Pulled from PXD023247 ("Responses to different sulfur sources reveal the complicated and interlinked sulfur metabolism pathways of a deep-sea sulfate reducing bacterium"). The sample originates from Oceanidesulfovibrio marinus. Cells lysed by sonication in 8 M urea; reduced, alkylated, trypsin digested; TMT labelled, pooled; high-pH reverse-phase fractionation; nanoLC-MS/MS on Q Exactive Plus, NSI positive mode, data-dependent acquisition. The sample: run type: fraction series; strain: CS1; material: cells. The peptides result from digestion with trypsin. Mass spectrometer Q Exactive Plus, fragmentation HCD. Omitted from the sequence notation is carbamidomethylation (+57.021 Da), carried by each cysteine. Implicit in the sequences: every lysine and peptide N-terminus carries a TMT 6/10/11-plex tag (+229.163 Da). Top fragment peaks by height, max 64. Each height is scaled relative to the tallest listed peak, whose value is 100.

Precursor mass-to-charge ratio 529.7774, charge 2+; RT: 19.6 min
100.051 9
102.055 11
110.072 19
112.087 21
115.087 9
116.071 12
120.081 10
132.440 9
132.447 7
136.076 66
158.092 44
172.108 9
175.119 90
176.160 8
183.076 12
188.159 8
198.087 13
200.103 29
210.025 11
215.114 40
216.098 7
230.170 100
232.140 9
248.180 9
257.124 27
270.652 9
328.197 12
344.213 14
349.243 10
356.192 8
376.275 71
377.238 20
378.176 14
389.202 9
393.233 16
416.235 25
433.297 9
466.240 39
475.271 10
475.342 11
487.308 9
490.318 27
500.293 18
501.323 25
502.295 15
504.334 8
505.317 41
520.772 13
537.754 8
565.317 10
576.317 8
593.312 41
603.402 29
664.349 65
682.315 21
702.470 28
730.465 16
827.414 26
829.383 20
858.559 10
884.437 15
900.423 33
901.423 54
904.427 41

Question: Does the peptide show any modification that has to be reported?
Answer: No, none to report.

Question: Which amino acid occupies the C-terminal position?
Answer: R, arginine.

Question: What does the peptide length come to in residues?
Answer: Number of residues: 7.

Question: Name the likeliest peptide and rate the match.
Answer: FSEAYGR
Probability: 0.98

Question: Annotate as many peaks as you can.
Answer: 230.170 [tag ion], 175.119 [y1], 136.076 [imm. Y], 664.349 [b4], 158.092 [y1-NH3], 593.312 [b3], 215.114 [y2-NH3], 466.240 [y4], 827.414 [b5], 112.087 [imm. R-NH3], 682.315 [y6], 377.238 [b1], 884.437 [b6], 378.176 [y3-NH3], 520.772 [p-H2O++], 102.055 [imm. E], 349.243 [a1], 565.317 [a3], 120.081 [imm. F], 232.140 [y2]

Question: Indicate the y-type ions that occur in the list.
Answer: y1, y2, y4 and y6.

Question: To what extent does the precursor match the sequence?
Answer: Theoretical m/z = 529.7771, thus error = +0.7 ppm.

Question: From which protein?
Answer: Glycosyltransferase family 2 protein (E8L03_01825, A0ABX6NAX5), residues 233 to 239; the same sequence is also encoded elsewhere (other genes: 1).

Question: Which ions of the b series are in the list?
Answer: b1, b3, b4, b5 and b6.